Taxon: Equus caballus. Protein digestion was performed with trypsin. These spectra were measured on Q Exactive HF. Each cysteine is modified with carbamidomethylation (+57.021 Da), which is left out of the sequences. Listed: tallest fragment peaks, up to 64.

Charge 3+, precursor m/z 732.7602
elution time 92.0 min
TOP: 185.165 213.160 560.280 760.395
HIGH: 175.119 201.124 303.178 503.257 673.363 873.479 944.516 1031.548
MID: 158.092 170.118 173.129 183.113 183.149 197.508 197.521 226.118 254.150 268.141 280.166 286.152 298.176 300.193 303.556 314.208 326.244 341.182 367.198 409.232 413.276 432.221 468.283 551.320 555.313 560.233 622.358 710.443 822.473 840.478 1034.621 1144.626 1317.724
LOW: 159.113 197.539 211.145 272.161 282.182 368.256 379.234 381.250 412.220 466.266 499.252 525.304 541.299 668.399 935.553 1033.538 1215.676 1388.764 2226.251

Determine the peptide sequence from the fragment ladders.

Precursor (3+) at m/z 732.7602: neutral mass 2195.259 Da.

Reading the y ions from the C-terminus, with water plus a proton (19.018) as the start:
y1 175.119: +156.101 = R
y2 303.178: +128.059 = Q
y3 432.221: +129.043 = E
y4 503.257: +71.036 = A
y5 560.280: +57.023 = G
y6 673.363: +113.083 = L/I
y7 760.395: +87.032 = S
y8 873.479: +113.084 = L/I
y9 944.516: +71.037 = A
y10 1031.548: +87.032 = S
y11 1144.626: +113.078 = L/I
y12 1215.676: +71.050 = A
Remainder from the last y ion to MH+: 980.59 = a gap (residues unknown)

b series read N-terminus first; origin at a proton (1.007):
b2 213.160: +212.153 = a gap, perhaps L/I + V
b3 326.244: +113.084 = L/I
b4 413.276: +87.032 = S
b ion 710.443: +297.167 = a gap (residues unknown)

b 710.443 plus y 1215.676 differs from the neutral mass plus two protons by 271.15 = a gap (residues unknown)

These singly charged ions give only part of the sequence: (212.153 Da)LS(297.167 Da)(271.15 Da)ALSALSLGAEQR. Each L may be isoleucine.

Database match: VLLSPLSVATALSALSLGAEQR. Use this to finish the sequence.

212.153 = VL (calculated 212.152)
297.167 = PLS (calculated 297.169)
271.15 = VAT (calculated 271.153)
Its calculated mass is 2195.253 Da, and the precursor gives 2195.259.

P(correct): 99%
Fragment ions: 175.12 = y1+; 303.18 = y2+; 432.22 = y3+; 503.26 = y4+; 560.28 = y5+; 673.36 = y6+; 760.40 = y7+; 873.48 = y8+; 944.52 = y9+; 1031.55 = y10+; 1144.63 = y11+; 1215.68 = y12+; 213.16 = b2+; 326.24 = b3+; 413.28 = b4+; 710.44 = b7+; 158.09 = y1-NH3+; 286.15 = y2-NH3+; 1034.62 = b11-H2O+; 185.17 = a2+; 173.13 = int. LS-CO; 183.11 = int. LS-H2O; 183.15 = int. PL-CO; 201.12 = int. LS; 211.15 = int. PL; 254.15 = int. VAT-H2O; 272.16 = int. VAT; 280.17 = int. LSP-H2O; 282.18 = int. LSV-H2O; 298.18 = int. LSP; 300.19 = int. LSV; 314.21 = int. LLS; 468.28 = int. PLSVA